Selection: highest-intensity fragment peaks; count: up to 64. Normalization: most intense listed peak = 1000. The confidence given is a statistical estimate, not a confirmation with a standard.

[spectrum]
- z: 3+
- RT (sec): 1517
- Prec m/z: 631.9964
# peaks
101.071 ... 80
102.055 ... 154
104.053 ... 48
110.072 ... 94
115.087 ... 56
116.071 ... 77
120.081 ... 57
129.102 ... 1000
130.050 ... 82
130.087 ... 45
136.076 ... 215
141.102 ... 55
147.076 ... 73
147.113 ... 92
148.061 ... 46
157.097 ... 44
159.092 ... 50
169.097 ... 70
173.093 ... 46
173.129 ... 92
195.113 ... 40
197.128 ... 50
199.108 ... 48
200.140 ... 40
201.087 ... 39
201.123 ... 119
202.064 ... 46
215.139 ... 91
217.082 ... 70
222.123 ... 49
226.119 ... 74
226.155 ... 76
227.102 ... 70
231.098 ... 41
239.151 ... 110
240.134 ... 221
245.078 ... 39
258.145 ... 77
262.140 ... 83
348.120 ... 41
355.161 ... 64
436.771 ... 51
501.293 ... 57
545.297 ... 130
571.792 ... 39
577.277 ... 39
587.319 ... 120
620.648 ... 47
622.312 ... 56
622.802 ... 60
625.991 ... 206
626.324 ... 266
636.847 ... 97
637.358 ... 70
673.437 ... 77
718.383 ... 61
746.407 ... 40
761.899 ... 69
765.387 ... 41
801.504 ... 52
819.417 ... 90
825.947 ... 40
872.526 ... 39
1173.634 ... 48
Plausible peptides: {"QKDSYVGDEAQSKRGIL": "almost certain"}
Theoretical neutral mass: 1892.9592 Da
Precursor mass error: +4.3 ppm
Matched intensity: 37%
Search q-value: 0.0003
Matched peaks: 673.437 (y6); 801.504 (y7); 872.526 (y8); 436.771 (y8++); 501.293 (y9++); 1173.634 (y11); 587.319 (y11++); 636.847 (y12++); 718.383 (y13++); 761.899 (y14++); 819.417 (y15++); 239.151 (b2-H2O); 240.134 (b2-NH3); 120.081 (b2-H2O++); 355.161 (b3-NH3); 101.071 (a1); 625.991 (precursor-H2O+++); 626.324 (precursor-NH3+++); 102.055 (imm E); 136.076 (imm Y)

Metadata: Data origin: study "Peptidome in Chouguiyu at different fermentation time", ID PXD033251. Source species: Siniperca chuatsi. The study profiles the peptidome of Chouguiyu, a traditional fermented mandarin fish, after 0, 4 and 8 days of fermentation, with three samples per time point. It aims to identify ACE inhibitory peptides, their precursor proteins, and the microbes whose proteases may form them. The sample: material: fermented fish (Chouguiyu); treatment: spontaneous fermentation; time: 8 days fermentation; extract: peptide extract (0.01 M HCl, ethanol deproteinised). There was no protease digestion in this experiment. Peptides were fragmented with HCD and the spectra were recorded on Q Exactive HF.